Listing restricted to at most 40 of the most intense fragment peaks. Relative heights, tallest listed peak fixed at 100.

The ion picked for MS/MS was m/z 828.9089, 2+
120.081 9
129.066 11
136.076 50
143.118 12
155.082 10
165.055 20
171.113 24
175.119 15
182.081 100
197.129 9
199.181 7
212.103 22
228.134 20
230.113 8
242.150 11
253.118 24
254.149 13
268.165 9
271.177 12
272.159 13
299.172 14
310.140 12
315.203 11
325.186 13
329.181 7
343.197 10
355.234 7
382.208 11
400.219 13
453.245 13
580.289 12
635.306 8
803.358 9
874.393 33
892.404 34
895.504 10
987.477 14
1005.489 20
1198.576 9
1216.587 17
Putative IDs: {"LGTAYEDAAIATGLGAY": "high, 99%"}
Error: -0.6 ppm
Intensity explained: 75%
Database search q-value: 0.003
Protein: Proteasome subunit beta (LOC118279861, A0A2H1W6J7)
Protein positions: 174-190
Observed mass: 1655.803 Da
Termini: one end was not made by the enzyme
Fragment assignments: 129.066 int. GA, 136.076 imm Y, 143.118 a2, 171.113 b2, 182.081 y1, 212.103 int. GTA-H2O, 228.134 int. GLG, 230.113 int. GTA, 242.150 int. LGA, 253.118 y2, 254.149 b3-H2O, 272.159 b3, 299.172 int. GLGA, 310.140 y3, 315.203 a4, 325.186 b4-H2O, 329.181 int. TGLG, 343.197 b4, 635.306 b6, 803.358 b8-H2O, 874.393 b9-H2O, 892.404 b9, 987.477 b10-H2O, 1005.489 b10, 1216.587 b13-H2O

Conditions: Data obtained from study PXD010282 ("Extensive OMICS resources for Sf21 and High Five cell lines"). The study's record names Spodoptera frugiperda and Trichoplusia ni. Protease for the digest: trypsin. Fragments with a clear isotope pattern were recalculated as singly charged ions.